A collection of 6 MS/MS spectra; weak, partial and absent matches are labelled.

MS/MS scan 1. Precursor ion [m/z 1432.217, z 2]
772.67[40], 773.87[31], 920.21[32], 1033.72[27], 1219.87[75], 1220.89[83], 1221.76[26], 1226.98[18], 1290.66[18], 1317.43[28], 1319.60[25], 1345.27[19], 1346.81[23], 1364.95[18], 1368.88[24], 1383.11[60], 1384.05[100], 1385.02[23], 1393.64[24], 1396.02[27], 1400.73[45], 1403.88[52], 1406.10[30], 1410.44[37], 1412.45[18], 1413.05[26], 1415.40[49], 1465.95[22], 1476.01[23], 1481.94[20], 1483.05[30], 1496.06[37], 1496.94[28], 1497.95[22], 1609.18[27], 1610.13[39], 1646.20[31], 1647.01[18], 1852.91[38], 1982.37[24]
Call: DPDPVVFLENELLYGENFPVSSQVR
Est. probability: 85%
Alternative assignments: none of these (15%)
Monoisotopic mass: 2862.4076 Da; Observed mass: 2862.419 Da; Residues whose order the peaks leave open: D1-E11, G15-E16, N17-F18, P19-R25
Interpreted peaks:
y7 772.67
y9 1033.72
y11 1219.87
y23-H2O^2+ 1317.43
y12-H2O 1364.95
b12 1368.88
y12 1383.11
b13 1481.94
y13 1496.06
y13 isotope 1496.94
y14 1609.18

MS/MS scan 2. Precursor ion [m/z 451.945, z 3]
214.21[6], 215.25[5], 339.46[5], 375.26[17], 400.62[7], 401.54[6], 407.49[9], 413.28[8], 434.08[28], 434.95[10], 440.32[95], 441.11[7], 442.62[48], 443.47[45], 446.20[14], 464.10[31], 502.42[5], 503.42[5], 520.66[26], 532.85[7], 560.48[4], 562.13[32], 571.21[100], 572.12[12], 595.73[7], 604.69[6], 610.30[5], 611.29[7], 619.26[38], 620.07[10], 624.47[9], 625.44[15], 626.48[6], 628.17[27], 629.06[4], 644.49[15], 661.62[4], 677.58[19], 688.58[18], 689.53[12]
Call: VNTLIRPDGLKK
Est. probability: 75%
Alternative assignments: none of these (25%)
Observed mass: 1352.813 Da
Interpreted peaks:
b2 214.21
y7^2+ 407.49
y8^2+ 464.10
y9^2+ 520.66
y5 560.48
y10^2+ 571.21
y11^2+ 628.17

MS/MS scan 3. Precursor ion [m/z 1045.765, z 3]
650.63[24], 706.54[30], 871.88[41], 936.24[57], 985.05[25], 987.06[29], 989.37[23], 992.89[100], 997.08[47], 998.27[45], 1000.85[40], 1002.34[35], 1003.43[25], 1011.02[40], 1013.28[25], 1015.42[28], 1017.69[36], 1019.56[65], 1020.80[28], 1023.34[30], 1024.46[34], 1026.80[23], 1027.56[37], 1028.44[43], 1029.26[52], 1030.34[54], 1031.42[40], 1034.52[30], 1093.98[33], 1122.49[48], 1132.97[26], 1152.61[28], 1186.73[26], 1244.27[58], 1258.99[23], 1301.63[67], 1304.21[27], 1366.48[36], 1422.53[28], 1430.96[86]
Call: FEEEDDEEENGATNDLQGHQVEEQESK
Est. probability: 60%
Alternative assignments: none of these (40%)
Observed mass: 3134.273 Da
Interpreted peaks:
y12^2+ 706.54
y15^2+ 871.88
y18^2+ 992.89
y26^3+ 997.08
b8 1023.34
y10-H2O or b9 1152.61
b22^2+ 1258.99

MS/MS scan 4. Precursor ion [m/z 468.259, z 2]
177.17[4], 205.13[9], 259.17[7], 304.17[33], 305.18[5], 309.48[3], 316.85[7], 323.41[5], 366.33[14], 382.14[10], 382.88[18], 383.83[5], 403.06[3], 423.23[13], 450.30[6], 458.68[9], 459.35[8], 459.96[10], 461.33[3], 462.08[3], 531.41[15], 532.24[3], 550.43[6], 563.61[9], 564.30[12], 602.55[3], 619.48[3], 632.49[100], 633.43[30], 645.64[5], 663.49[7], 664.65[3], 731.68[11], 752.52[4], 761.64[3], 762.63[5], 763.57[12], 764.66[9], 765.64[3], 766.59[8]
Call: FGVVFPNR
Est. probability: 60%
Alternative assignments: GFVPNFVR (5%); none of these (35%)
The fragments do not clearly separate these candidates.
Observed mass: 934.503 Da
Interpreted peaks for the first candidate:
a2 177.17
b2 205.13
b3 304.17
y5^2+ 316.85
y6^2+ 366.33
precursor-H2O^2+ 459.35
b5 550.43
a6 619.48
y5 632.49
y5 isotope 633.43
y6 731.68
b7 761.64

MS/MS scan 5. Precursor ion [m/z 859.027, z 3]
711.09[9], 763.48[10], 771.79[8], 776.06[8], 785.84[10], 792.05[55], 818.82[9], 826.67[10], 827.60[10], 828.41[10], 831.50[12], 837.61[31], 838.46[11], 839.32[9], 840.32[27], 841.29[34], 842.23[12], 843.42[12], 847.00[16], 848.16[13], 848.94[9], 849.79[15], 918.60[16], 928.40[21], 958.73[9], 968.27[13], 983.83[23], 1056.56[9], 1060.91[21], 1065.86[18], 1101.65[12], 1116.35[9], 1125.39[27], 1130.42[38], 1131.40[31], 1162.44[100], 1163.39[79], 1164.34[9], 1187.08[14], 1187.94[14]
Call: YYEGQFTDLEEEDDEDDVVHK
Est. probability: 80%
Alternative assignments: none of these (20%)
Observed mass: 2574.059 Da
Interpreted peaks:
y7 841.29
y7 isotope 842.23
y16^2+ 968.27

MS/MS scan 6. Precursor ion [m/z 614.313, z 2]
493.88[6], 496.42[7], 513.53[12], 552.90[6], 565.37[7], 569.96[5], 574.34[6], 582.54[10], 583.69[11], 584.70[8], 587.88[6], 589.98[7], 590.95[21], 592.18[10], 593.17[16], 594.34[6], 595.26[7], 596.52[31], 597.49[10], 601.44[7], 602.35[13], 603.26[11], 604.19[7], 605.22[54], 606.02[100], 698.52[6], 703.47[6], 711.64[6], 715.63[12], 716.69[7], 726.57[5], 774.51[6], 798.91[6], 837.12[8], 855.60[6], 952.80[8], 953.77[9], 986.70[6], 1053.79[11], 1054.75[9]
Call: unknown
Observed mass: 1226.611 Da

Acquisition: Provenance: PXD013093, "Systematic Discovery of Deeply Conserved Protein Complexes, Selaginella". Organism(s): Selaginella moellendorffii. Digested with trypsin. What were the spectra measured on? Orbitrap Fusion Lumos. MS2 resolution: low (0.5 m/z tolerance).